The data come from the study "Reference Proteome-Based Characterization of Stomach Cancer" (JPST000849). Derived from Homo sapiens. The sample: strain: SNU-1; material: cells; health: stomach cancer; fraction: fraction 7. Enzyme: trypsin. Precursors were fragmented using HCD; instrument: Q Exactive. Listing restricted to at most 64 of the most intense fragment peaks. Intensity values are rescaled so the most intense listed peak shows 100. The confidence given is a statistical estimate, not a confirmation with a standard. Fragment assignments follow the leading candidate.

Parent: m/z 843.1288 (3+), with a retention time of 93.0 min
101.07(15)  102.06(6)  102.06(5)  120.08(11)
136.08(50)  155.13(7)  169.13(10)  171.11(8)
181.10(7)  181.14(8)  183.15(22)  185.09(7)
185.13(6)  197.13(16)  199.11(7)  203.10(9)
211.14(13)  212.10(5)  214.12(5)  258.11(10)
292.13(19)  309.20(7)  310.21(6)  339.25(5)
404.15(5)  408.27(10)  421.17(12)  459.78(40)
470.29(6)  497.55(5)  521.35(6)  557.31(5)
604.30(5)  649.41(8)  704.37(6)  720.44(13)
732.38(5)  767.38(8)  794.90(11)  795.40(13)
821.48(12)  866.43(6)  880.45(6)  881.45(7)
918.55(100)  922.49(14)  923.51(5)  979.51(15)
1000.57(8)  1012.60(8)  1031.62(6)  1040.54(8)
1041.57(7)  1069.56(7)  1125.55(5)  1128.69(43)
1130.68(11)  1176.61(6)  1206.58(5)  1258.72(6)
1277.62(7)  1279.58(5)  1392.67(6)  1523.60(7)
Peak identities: 181.14 [y1], 309.20 [y2], 408.27 [y3], 521.35 [y4], 649.41 [y5], 720.44 [y6], 821.48 [y7], 918.55 [y8], 459.78 [y8 2+], 1031.62 [y9], 1128.69 [y10], 185.13 [b2], 604.30 [b5], 767.38 [b6], 880.45 [b7], 979.51 [b8], 1125.55 [b9-NH3], 171.11 [internal-PT-CO], 181.10 [internal-PT-H2O], 183.15 [internal-PI-CO], 199.11 [internal-PT], 211.14 [internal-PI], 258.11 [internal-QE], 292.13 [internal-QY], 421.17 [internal-YQE], 101.07 [Imm-Q], 102.06 [Imm-E], 136.08 [Imm-Y], 881.45 [b7 isotope]
Call: LAQQYYLVYQEPIPTAQLVQR[Label:13C(6)], probability 0.99
PTMs: a heavy SILAC label on R21
Monoisotopic mass: 2526.3578 Da
Explained intensity: 65%
Bonds covered: 15 of 20
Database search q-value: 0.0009
Species: Homo sapiens